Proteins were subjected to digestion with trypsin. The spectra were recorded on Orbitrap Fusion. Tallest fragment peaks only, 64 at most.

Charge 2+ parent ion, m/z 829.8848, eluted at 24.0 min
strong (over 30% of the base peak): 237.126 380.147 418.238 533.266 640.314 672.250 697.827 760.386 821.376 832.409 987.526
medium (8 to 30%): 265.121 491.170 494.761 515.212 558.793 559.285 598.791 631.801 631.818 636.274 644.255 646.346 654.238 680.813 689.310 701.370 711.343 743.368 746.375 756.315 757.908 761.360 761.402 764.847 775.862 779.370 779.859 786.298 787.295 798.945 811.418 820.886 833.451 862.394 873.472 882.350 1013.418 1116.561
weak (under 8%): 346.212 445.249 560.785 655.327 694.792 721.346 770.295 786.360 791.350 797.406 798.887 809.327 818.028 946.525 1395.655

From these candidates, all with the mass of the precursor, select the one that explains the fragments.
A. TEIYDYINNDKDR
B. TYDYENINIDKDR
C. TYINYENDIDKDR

B, namely TYDYENINIDKDR. The number of matched b and y ions is 4 for A, 16 for B and 7 for C.

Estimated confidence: 99%
Peak annotations: 418.238 = y3, 533.266 = y4, 646.346 = y5, 760.386 = y6, 873.472 = y7, 987.526 = y8, 1116.561 = y9, 558.793 = y9²⁺, 640.314 = y10²⁺, 697.827 = y11²⁺, 779.370 = y12²⁺, 265.121 = b2, 380.147 = b3, 672.250 = b5, 786.298 = b6, 1013.418 = b8, 743.368 = y6-NH3, 631.801 = y10-NH3²⁺, 689.310 = y11-NH3²⁺, 654.238 = b5-H2O, 882.350 = b7-NH3, 237.126 = a2, 644.255 = a5, 820.886 = precursor-H2O²⁺, 821.376 = precursor-NH3²⁺